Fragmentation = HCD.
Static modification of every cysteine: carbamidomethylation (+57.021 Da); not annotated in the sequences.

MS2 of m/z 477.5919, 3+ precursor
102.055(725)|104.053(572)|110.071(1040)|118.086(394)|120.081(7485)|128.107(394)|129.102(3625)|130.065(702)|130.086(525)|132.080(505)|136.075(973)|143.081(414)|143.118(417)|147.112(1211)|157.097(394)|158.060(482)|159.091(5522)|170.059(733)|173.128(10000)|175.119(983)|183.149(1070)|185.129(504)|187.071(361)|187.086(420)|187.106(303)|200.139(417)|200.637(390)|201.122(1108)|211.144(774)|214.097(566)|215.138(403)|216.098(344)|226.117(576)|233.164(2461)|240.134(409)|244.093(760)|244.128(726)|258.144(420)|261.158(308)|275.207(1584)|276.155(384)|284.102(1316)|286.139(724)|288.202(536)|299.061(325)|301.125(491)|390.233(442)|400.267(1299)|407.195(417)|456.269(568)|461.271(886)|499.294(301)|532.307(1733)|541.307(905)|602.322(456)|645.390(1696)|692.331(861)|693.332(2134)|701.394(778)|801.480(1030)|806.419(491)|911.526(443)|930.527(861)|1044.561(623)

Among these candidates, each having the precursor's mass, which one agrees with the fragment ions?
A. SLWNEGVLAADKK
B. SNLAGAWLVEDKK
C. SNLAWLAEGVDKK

The peptide is SLWNEGVLAADKK (A). b and y ions matched: 10 for A, 3 for B and 3 for C.

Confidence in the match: high, 99%
Explained peaks: {"102.055": "imm E", "129.102": "y1-H2O", "130.086": "y1-NH3", "147.112": "y1", "159.091": "imm W", "173.128": "a2", "187.106": "y3-NH3 2+", "201.122": "b2", "258.144": "y5-NH3 2+", "275.207": "y2", "286.139": "int. EGV", "390.233": "y3", "461.271": "y4", "532.307": "y5", "645.390": "y6", "801.480": "y8", "930.527": "y9", "1044.561": "y10"}